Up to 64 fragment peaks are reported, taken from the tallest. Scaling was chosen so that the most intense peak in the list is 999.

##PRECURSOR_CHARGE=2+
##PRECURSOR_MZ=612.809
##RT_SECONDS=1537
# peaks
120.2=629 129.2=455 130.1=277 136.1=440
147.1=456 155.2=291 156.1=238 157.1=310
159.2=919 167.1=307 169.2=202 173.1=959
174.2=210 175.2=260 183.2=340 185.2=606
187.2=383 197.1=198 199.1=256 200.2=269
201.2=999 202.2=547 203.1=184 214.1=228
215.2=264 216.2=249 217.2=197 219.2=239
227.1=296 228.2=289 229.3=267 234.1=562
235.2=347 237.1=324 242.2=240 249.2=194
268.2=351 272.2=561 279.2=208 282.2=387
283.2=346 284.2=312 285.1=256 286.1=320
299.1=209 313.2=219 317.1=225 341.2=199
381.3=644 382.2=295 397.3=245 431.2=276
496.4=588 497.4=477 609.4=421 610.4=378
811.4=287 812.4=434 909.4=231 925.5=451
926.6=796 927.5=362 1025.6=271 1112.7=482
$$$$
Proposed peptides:
- LSVNSDIDFSK | very high, 99%
PTMs: none; Cleavages seen: 8 of 10; Protein match: Large ribosomal subunit protein eL22 (552632, A0A7M7TG36); Taxon: Apis mellifera; Residues whose order the peaks leave open: L1-S2, S5-D6
Fragment matches:
imm. F	120.2
y1-H2O	129.2
y1	147.1
a2	173.1
b2-H2O	183.2
b2	201.2
y2	234.1
a3	272.2
b3-H2O	282.2
y3	381.3
b4-NH3	397.3
y4	496.4
y5	609.4
y7	811.4
y8	925.5

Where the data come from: Sample source (organism): Apis mellifera. Sample details: material: hemocytes; extract: cell-surface tryptic shaving peptides. The peptides result from digestion with trypsin. The instrument in this experiment was Orbitrap Exploris 240; ions were fragmented by HCD. Fragment masses are of low resolution, good to about 0.5 m/z.